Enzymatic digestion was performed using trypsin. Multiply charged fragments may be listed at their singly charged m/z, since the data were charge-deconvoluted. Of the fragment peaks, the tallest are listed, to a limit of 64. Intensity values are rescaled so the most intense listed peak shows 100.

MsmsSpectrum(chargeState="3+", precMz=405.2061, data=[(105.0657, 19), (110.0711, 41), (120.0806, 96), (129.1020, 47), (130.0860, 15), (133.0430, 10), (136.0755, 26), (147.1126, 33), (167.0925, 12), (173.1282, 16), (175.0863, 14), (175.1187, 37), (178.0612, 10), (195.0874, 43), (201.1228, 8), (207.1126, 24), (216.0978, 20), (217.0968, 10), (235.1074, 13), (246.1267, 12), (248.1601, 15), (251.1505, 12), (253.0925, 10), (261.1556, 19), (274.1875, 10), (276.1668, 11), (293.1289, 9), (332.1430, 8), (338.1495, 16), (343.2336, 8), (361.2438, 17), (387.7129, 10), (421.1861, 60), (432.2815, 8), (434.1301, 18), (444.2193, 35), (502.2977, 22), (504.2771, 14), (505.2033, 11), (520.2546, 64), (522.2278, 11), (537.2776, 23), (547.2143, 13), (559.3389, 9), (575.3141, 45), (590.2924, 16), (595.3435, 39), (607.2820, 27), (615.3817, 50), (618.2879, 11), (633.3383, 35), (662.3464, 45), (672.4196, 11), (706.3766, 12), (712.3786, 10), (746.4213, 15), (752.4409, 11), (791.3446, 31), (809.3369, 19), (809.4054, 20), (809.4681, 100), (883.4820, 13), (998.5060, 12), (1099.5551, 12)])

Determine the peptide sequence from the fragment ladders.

Taking the precursor at m/z 405.2061 with its charge of 3+, we get a neutral mass of 1212.596 Da.

y series, read from the C-terminus, starting from water plus a proton (19.018):
y1 147.1126: +128.0948 = K
y2 261.1556: +114.0430 = N
y3 421.1861: +160.0305 = C(+57.02)
y4 520.2546: +99.0685 = V
y5 633.3383: +113.0837 = L/I
y6 746.4213: +113.0830 = L/I
y7 883.4820: +137.0607 = H
y8 998.5060: +115.0240 = D
y9 1099.5551: +101.0491 = T
Subtracting the last y ion from MH+: 114.05 = N

The peptide NTDHIIVC[+57.0215]NK is the match, with a theoretical mass of 1212.592 Da. The masses do not tell L from I, so that choice is not read from the ladders.

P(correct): 99%
Peak annotations:
* 110.0711 = imm H
* 129.1020 = y1-H2O
* 130.0860 = y1-NH3
* 133.0430 = imm C(cam)
* 147.1126 = y1
* 216.0978 = b2
* 261.1556 = y2
* 421.1861 = y3
* 520.2546 = y4
* 633.3383 = y5
* 746.4213 = y6
* 883.4820 = y7
* 998.5060 = y8
* 1099.5551 = y9